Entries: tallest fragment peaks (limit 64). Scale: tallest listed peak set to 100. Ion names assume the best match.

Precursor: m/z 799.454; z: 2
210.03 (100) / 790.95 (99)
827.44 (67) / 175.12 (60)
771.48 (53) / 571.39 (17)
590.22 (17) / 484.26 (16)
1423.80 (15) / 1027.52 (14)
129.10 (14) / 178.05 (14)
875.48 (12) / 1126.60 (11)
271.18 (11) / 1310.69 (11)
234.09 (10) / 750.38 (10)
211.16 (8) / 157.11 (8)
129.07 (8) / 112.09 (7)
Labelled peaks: {"175.12": "y1", "571.39": "y5", "771.48": "y7", "827.44": "b7", "1027.52": "b9", "1126.60": "b10", "1423.80": "b13", "157.11": "y1-H2O", "271.18": "y2-NH3", "790.95": "precursor-NH3++", "112.09": "Imm-R-NH3"}
Putative IDs:
1. RVNQLTDAEVLAIR (90%)
Elemental formula: C68H120N22O22
Explained intensity: 62%
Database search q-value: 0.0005
Precursor neutral mass: 1596.893 Da
Order not fixed by the main ion series: R1-D7, A8-E9, L11-I13

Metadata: Enzymatic digestion was performed using trypsin. Measurements were performed with Q Exactive as the instrument.